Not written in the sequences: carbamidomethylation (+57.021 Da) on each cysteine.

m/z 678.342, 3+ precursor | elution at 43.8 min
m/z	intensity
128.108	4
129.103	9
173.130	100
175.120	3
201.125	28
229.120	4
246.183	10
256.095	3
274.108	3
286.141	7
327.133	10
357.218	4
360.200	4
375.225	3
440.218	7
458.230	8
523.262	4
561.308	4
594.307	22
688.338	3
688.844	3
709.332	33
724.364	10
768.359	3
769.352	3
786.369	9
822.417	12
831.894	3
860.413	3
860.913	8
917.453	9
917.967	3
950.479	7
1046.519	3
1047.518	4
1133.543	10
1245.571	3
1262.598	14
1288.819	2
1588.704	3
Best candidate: TVLGDTAIESGQHYWEVK
Probability: 0.99
Molecular formula: C91H137N23O30; Calculated mass: 2031.9902 Da; Backbone bonds with an ion: 11 of 17; Protein match: FSD1-like protein (FSD1L, Q9BXM9); Position in protein: 373-390; Observed mass: 2032.004 Da; Stretches of unproven order: T1-V2, D5-A7, G11-H13, V17-K18
Ion assignments:
128.108	4	?
129.103	9	y1-H2O
173.130	100	a2
175.120	3	?
201.125	28	b2
229.120	4	internal EV
246.183	10	y2
256.095	3	internal GDT-H2O
274.108	3	internal GDT
286.141	7	internal LGD
327.133	10	?
357.218	4	y3-H2O
360.200	4	?
375.225	3	y3
440.218	7	?
458.230	8	?
523.262	4	?
561.308	4	y4
594.307	22	?
688.338	3	y11²⁺
688.844	3	y11²⁺+i
709.332	33	?
724.364	10	y5
768.359	3	?
769.352	3	?
786.369	9	?
822.417	12	?
831.894	3	y14²⁺
860.413	3	y15²⁺
860.913	8	?
917.453	9	?
917.967	3	?
950.479	7	?
1046.519	3	y8
1047.518	4	y8+i
1133.543	10	y9
1245.571	3	y10-NH3
1262.598	14	y10
1288.819	2	?
1588.704	3	?

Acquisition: Sample source (organism): Homo sapiens. Precursor fragmentation: HCD.